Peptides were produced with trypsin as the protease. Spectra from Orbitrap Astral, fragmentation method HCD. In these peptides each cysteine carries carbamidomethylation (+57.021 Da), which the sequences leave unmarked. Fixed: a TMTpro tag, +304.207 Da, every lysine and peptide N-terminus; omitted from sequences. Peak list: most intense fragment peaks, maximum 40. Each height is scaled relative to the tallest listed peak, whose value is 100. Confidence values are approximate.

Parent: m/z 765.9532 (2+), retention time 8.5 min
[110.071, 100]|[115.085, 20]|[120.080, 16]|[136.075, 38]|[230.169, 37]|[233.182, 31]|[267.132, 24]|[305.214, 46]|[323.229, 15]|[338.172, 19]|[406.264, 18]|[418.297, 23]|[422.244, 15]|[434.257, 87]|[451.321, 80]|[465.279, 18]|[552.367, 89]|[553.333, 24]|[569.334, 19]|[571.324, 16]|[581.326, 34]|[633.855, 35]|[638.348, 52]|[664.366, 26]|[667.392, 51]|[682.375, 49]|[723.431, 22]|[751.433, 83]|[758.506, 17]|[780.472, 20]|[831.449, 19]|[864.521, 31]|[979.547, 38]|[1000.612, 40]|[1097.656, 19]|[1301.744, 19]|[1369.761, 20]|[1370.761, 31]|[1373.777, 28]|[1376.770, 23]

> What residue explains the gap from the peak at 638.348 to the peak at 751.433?
Measured gap 113.085 versus residue mass 113.084: a match to leucine or isoleucine (L/I).

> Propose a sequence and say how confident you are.
EFGLIDTK
P(correct): 99%

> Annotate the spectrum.
y(1) (451.32) | y(2) (552.37) | y(3) (667.39) | y(4) (780.47) | y(7) (1097.66) | b(1) (434.26) | b(2) (581.33) | b(3) (638.35) | b(4) (751.43) | b(5) (864.52) | b(6) (979.55) | a(1) (406.26) | a(2) (553.33) | imm. F (120.08) | cleaved tag (305.21)

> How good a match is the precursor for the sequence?
The error is -2.1 ppm, given a calculated m/z of 765.9548.

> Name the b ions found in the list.
b1, b2, b3, b4, b5 and b6.

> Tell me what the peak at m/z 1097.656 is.
The ion y(7) accounts for m/z 1097.656: the last 7 residues (FGLIDTK), charge 1+.

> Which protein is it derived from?
MOB kinase activator 3A (MOB3A, Q96BX8), residues 196 to 203.